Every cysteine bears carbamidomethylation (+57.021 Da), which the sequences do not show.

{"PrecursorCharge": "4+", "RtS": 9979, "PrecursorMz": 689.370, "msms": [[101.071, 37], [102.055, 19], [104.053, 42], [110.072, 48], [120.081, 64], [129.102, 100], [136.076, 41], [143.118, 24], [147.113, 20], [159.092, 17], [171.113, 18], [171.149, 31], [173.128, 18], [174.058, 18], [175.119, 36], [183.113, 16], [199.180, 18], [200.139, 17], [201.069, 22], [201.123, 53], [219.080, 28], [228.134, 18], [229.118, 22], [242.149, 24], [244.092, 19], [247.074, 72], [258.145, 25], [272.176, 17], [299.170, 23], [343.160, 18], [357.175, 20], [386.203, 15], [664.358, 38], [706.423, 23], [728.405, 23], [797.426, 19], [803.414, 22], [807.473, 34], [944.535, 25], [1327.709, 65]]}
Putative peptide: MDISGLQVQDIVKPNTAHTFIITGR
Confidence: probable, 90%
Alternatives: none
Modified residues: none
Formula: C121H200N34O37S
Calculated monoisotopic mass: 2753.4534 Da
Precursor neutral mass: 2753.451 Da
Residues whose order the peaks leave open: M1-D2, I3-V12, P14-A17, F20-G24
Peak assignments: 101.071 -> Imm-Q, 104.053 -> Imm-M, 110.072 -> Imm-H, 120.081 -> Imm-F, 143.118 -> internal GL-CO, 171.113 -> internal GL, 173.128 -> internal IS-CO, 175.119 -> y1, 183.113 -> internal IS-H2O, 200.139 -> internal QV-CO, 201.123 -> internal IS, 219.080 -> a2, 228.134 -> internal QV, 229.118 -> internal DI, 242.149 -> internal LQ, 244.092 -> internal QD, 247.074 -> b2, 258.145 -> internal ISG, 299.170 -> internal GLQ, 343.160 -> internal VQD, 357.175 -> internal QDI, 386.203 -> internal SGLQ, 664.358 -> y12 2+, 706.423 -> y6, 728.405 -> y13 2+, 807.473 -> y7, 944.535 -> y8, 1327.709 -> y12

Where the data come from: The analysed material came from Homo sapiens. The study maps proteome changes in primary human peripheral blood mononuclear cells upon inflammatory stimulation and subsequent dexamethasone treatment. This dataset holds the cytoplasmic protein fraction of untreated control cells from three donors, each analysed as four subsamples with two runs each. PBMCs cultured untreated; cytoplasmic protein fraction isolated, digested and analysed by LC-MS/MS on a Q Exactive high-resolution mass spectrometer. Sample conditions: material: peripheral blood mononuclear cells; treatment: untreated control; extract: cytoplasmic proteins; method: LC-MS/MS, Q Exactive. Protein cleavage by trypsin. Dissociation method: HCD.